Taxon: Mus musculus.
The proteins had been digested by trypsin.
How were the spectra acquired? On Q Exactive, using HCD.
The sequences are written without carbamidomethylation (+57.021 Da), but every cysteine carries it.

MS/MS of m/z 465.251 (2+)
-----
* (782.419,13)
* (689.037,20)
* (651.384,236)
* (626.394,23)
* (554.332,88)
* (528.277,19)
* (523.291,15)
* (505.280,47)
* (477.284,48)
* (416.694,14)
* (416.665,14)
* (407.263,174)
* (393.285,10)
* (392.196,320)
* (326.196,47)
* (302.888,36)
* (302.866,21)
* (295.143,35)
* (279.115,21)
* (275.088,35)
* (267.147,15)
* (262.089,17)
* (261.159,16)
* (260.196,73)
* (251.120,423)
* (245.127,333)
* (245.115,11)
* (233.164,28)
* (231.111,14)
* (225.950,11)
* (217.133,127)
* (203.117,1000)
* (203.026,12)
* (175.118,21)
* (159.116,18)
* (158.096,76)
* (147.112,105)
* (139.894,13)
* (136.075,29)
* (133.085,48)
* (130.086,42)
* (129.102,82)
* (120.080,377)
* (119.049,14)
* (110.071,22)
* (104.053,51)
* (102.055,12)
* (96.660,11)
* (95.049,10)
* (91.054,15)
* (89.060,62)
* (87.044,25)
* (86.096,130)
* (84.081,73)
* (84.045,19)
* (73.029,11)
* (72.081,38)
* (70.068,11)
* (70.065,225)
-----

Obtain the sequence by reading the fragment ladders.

With m/z 465.251 and charge 2+, the precursor has a neutral mass of 928.487 Da.

y series, C-terminal end first, starting from the mass of water plus a proton (19.018):
y1 147.112: +128.094 = K
y2 260.196: +113.084 = L/I
y3 407.263: +147.067 = F
y4 554.332: +147.069 = F
y5 651.384: +97.052 = P
y6 782.419: +131.035 = M
The gap from the last y ion to the whole peptide (MH+) is 147.08, which corresponds to F

The assignment is FMPFFLK, and calculation gives its mass as 928.488 Da. The mass differences alone cannot distinguish L from I.

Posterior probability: 99%
Fragment ions:
m/z 147.112: y(1)+
m/z 260.196: y(2)+
m/z 407.263: y(3)+
m/z 554.332: y(4)+
m/z 651.384: y(5)+
m/z 326.196: y(5)++
m/z 782.419: y(6)+
m/z 279.115: b(2)+
m/z 129.102: y(1)-H2O+
m/z 130.086: y(1)-NH3+
m/z 251.120: a(2)+
m/z 217.133: int. PF-CO
m/z 233.164: int. FL-CO
m/z 245.127: int. PF
m/z 261.159: int. FL
m/z 267.147: int. FF-CO
m/z 295.143: int. FF
m/z 392.196: int. PFF
m/z 505.280: int. PFFL
m/z 70.065: immonium P
m/z 84.081: immonium K-NH3
m/z 86.096: immonium L/I
m/z 104.053: immonium M
m/z 120.080: immonium F